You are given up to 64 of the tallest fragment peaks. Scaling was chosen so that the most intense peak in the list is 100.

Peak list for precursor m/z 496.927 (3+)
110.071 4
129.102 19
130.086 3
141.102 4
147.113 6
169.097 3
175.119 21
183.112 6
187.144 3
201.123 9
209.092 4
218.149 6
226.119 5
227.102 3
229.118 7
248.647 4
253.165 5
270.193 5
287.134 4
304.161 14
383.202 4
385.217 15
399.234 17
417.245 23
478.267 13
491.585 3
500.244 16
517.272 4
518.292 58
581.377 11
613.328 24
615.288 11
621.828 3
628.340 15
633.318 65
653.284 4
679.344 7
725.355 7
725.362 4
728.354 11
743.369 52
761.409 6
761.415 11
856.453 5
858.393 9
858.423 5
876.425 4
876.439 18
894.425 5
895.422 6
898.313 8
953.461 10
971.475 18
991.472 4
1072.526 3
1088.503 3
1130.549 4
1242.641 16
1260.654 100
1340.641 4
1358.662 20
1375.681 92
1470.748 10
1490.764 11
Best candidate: LDLRDDKDTIER
Probability: 98%
Could also be: none in contention
Modified residues: none
Elemental formula: C61H105N19O24
Theoretical neutral mass: 1487.7580 Da
Share of listed intensity explained: 69%
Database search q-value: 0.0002
Explained peaks:
| m/z | ion |
|---|---|
| 1260.654 | y10 |
| 1375.681 | y11 |
| 633.318 | y5 |
| 518.292 | y4 |
| 613.328 | b5 |
| 417.245 | y3 |
| 175.119 | y1 |
| 1358.662 | y11-NH3 |
| 876.439 | y7 |
| 971.475 | b8 |
| 399.234 | y3-H2O |
| 500.244 | int DLRD |
| 1242.641 | y10-H2O |
| 385.217 | int DLR |
| 304.161 | y2 |
| 728.354 | b6 |
| 761.415 | y6 |
| 953.461 | b8-H2O |
| 201.123 | a2 |
| 229.118 | b2 |
| 679.344 | y11-H2O 2+ |
| 858.423 | y7-H2O |
| 270.193 | int LR |
| 856.453 | b7 |
| 287.134 | y2-NH3 |
| 1130.549 | y9-NH3 |
| 991.472 | y8 |
| 621.828 | y10-H2O 2+ |
| 1072.526 | b9 |

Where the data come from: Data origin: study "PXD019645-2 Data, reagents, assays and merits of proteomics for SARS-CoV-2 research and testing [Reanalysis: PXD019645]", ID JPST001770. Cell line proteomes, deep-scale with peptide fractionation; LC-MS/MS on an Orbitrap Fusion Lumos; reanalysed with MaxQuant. Peptides were produced with trypsin as the protease. MS instrument: Orbitrap Fusion Lumos.